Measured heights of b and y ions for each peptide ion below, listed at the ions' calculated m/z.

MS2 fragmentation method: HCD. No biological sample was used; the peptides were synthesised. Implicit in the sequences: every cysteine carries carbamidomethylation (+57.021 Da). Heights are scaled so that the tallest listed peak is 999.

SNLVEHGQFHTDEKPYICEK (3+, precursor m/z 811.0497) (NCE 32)
147.113 129 y1
202.082 999 b2
276.155 126 y2
315.166 561 b3
436.186 373 y3
549.270 152 y4
680.336 74 b6
712.333 98 y5
809.386 621 y6
876.406 181 y14 2+
937.481 73 y7
944.936 239 y15 2+
1009.457 206 y16 2+
1012.485 105 b9
1058.991 199 y17 2+
1066.524 175 y8
1282.598 181 y10

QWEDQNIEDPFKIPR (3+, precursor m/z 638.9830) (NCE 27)
175.119 77 y1
272.172 447 y2
315.145 114 b2
330.713 22 y5 2+
379.240 999 y6 2+
385.256 284 y3
436.753 348 y7 2+
444.188 38 b3
501.274 392 y8 2+
513.351 205 y4
557.816 399 y9 2+
559.215 49 b4
614.838 577 y10 2+
660.419 141 y5
678.867 306 y11 2+
687.273 25 b5
736.381 833 y12 2+
757.472 853 y6
800.902 710 y13 2+
872.499 252 y7
893.942 87 y14 2+
1001.541 385 y8
1114.625 41 y9
1228.668 37 y10

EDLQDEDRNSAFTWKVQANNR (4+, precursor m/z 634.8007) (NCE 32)
175.119 59 y1
245.077 329 b2
289.162 23 y2
301.654 8 y5 2+
351.188 26 y6 2+
358.161 42 b3
372.868 14 y9 3+
403.205 75 y3
415.236 253 y7 2+
421.891 8 y10 3+
474.242 286 y4
486.219 8 b4
508.275 210 y8 2+
558.799 214 y9 2+
564.629 80 y14 3+
601.246 7 b5
602.300 664 y5
602.971 152 y15 3+
632.333 328 y10 2+
645.986 221 y16 3+
667.852 101 y11 2+
684.328 701 y17 3+
688.320 24 b17 3+
701.369 999 y6
711.368 54 y12 2+
727.014 378 y18 3+
764.709 161 y19 3+
768.389 31 y13 2+
803.051 75 y20 3+
829.464 314 y7
846.440 31 y14 2+
903.953 18 y15 2+
968.475 9 y16 2+
1015.543 129 y8
1025.988 12 y17 2+
1116.591 44 y9

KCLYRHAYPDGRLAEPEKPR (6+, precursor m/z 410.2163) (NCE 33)
136.589 61 y2 2+
175.119 999 y1
200.637 11 y3 2+
265.158 11 y4 2+
272.172 971 y2
286.818 36 b6 3+
289.133 20 b2
310.497 15 b7 3+
313.685 736 y5 2+
384.888 254 y10 3+
400.267 476 y3
423.230 105 y11 3+
429.724 308 b6 2+
455.581 506 y12 3+
465.242 585 b7 2+
470.267 40 y8 2+
506.586 17 b12 3+
529.309 254 y4
546.774 136 b8 2+
567.960 74 b14 3+
576.828 281 y10 2+
610.974 58 b15 3+
626.362 396 y5
634.341 543 y11 2+
643.325 74 b16 3+
682.868 69 y12 2+
686.339 21 b17 3+
721.381 49 b5
755.405 24 y6

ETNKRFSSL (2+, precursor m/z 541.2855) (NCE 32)
132.102 285 y1
219.134 458 y2
231.098 136 b2
306.166 87 y3
315.172 18 b5 2+
369.219 54 y6 2+
388.706 38 b6 2+
426.240 361 y7 2+
432.222 97 b7 2+
453.234 162 y4
473.235 35 b4
475.738 999 b8 2+
476.764 694 y8 2+
609.336 564 y5
629.337 102 b5
737.430 448 y6
776.405 60 b6
851.473 846 y7
863.437 114 b7
950.469 145 b8
952.521 112 y8

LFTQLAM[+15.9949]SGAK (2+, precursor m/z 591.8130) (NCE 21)
147.113 55 y1
218.150 24 y2
261.160 658 b2
275.171 41 y3
362.203 305 y4
362.207 305 b3
411.213 40 y8 2+
461.737 999 y9 2+
490.266 120 b4
509.239 158 y5
535.271 210 y10 2+
580.276 738 y6
603.350 215 b5
674.387 46 b6
693.360 454 y7
821.419 327 y8
821.423 327 b7
908.455 15 b8
922.466 935 y9
965.476 13 b9
1036.513 29 b10
1069.535 55 y10

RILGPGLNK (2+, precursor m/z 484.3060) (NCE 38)
147.113 274 y1
261.156 275 y2
270.192 54 b2
297.690 18 b6 2+
374.240 17 y3
383.277 115 b3
431.261 15 y4
440.298 349 b4
528.314 30 y5
537.351 26 b5
585.336 33 y6
594.372 999 b6
698.420 17 y7
707.456 397 b7
821.499 205 b8

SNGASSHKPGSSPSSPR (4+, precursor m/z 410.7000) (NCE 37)
175.119 336 y1
202.082 176 b2
259.104 73 b3
272.148 309 y5 2+
272.172 296 y2
359.204 365 y3
436.217 43 y9 2+
446.236 999 y4
500.265 53 y10 2+
543.289 657 y5
630.321 86 y6
774.374 69 y8
871.427 603 y9
999.522 54 y10

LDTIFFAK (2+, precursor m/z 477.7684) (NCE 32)
147.113 204 y1
218.150 419 y2
229.118 679 b2
313.189 11 y5 2+
330.166 307 b3
363.713 5 y6 2+
365.218 576 y3
443.250 7 b4
512.287 999 y4
590.318 4 b5
625.371 314 y5
726.419 943 y6
841.445 794 y7

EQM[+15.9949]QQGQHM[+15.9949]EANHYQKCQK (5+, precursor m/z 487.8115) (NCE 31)
258.108 400 b2
275.171 107 y2
427.713 656 y6 2+
435.202 429 y3
496.243 633 y7 2+
530.570 680 y12 3+
553.264 187 y8 2+
563.297 315 y4
588.783 435 y9 2+
592.263 999 y14 3+
653.304 345 y10 2+
691.356 385 y5
726.822 205 y11 2+
795.351 314 y12 2+
854.419 521 y6

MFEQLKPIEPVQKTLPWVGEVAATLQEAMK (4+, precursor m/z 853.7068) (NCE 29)
147.113 167 y1
278.153 122 y2
279.116 108 b2
349.190 93 y3
410.715 43 y7 2+
478.233 132 y4
531.287 35 y10 2+
536.217 115 b4
557.304 42 b14 3+
558.792 50 b9 2+
606.292 288 y5
607.318 126 b10 2+
624.319 73 y12 2+
627.350 117 b16 3+
649.301 215 b5
656.852 80 b11 2+
689.376 88 b17 3+
719.376 325 y6
722.399 136 b18 3+
741.406 147 b19 3+
777.396 133 b6
784.420 174 b20 3+
820.423 570 y7
835.453 186 b14 2+
841.122 54 b22 3+
874.449 104 b7
891.460 777 y8
891.995 318 b15 2+
940.521 62 b16 2+
962.498 999 y9
987.533 184 b8
1033.561 369 b17 2+
1045.558 62 b28 3+
1061.566 218 y10
1083.095 250 b18 2+
1111.606 166 b19 2+
1116.576 320 b9
1176.127 559 b20 2+
1225.661 93 b21 2+
1247.630 151 y12